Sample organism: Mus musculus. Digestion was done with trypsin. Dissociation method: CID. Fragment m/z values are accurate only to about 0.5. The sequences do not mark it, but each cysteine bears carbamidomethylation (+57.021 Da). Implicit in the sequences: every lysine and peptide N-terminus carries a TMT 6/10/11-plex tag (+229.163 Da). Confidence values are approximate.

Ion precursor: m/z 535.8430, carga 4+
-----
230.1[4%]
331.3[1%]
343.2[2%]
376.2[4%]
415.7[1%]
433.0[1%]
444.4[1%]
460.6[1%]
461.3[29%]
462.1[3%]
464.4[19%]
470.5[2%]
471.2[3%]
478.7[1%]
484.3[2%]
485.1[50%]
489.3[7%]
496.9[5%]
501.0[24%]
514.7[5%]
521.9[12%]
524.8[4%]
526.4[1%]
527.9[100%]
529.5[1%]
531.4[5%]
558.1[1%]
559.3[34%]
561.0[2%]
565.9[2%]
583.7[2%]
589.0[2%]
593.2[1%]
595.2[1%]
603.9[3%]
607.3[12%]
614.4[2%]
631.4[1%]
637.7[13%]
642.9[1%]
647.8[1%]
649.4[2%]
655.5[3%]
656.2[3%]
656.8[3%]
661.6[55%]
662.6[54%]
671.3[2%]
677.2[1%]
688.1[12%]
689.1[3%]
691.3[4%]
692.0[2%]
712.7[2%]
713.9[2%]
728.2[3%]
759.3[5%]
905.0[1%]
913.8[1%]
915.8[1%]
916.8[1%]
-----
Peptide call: TLDEAPKPPKK
Confidence: 0.99
Precursor error: -0.5 ppm
Bonds covered: 5 of 10
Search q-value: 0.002
From protein: Misshapen-like kinase 1 (Mink1, Q9JM52)
Location: 785-795
Observed mass: 2139.343 Da
Order taken from the database: T1-D3, P6-K7, P8-K10
Explained peaks: 376.2 is y1 | 461.3 is y6^3 | 464.4 is y4^2 | 485.1 is y7^3 | 527.9 is y8^3 | 559.3 is b3 | 607.3 is b7^2 | 688.1 is b4 | 689.1 is b4 M+1 | 759.3 is b5